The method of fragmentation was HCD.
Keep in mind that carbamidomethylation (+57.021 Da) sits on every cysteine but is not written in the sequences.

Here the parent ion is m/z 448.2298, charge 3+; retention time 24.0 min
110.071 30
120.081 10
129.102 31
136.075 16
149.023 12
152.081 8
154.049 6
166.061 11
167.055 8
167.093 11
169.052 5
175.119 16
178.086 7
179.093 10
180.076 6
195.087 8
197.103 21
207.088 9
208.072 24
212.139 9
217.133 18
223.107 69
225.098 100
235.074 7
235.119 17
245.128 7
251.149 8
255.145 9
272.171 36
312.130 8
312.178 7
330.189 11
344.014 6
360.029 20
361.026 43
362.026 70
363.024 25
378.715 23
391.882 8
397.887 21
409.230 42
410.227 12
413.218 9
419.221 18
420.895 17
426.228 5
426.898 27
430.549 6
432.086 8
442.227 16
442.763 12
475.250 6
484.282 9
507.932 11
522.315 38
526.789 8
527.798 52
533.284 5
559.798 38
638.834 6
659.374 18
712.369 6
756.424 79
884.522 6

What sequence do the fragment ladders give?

The precursor's neutral mass is 1341.668 Da, given m/z 448.2298 and charge 3+.

Take water plus a proton (19.018) as the start and read the y series from the C-terminus:
y1 175.119: +156.101 = R
y2 272.171: +97.052 = P
y3 409.230: +137.059 = H
y4 522.315: +113.085 = L/I
y5 659.374: +137.059 = H
y6 756.424: +97.050 = P
y7 884.522: +128.098 = K
Last y -> MH+ (whole peptide): 458.15 = a gap of unknown composition

b series (read from the N-terminus; start 1.007, a proton):
b2 225.098: +224.091 = possibly H + S
b3 312.130: +87.032 = S

Given the precursor mass, the b ion at 312.130 and the y ion at 884.522 break bonds that are 147.03 apart: M(+15.99)

The steps fix [224.091]SM[+15.9949]KPHLHPR, where a mass stands for residues that they leave open. L is written for L/I.

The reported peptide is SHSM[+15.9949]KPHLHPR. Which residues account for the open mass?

SH accounts for the 224.091 gap (calc. 224.091).
The whole peptide comes to 1341.672 Da, against 1341.668 measured.

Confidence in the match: 99%
Peak assignments: 110.071 (imm. H), 175.119 (y1), 197.103 (a2), 207.088 (b2-18), 225.098 (b2), 235.074 (int SM[+15.9949]), 235.119 (int PH), 251.149 (int HL), 255.145 (y2-17), 272.171 (y2), 312.130 (b3), 330.189 (y5^2+), 378.715 (y6^2+), 409.230 (y3), 419.221 (y10^3+), 426.898 (parent-64^3+), 442.227 (parent-18^3+), 442.763 (y7^2+), 522.315 (y4), 527.798 (y9-64^2+), 559.798 (y9^2+), 659.374 (y5), 756.424 (y6), 884.522 (y7)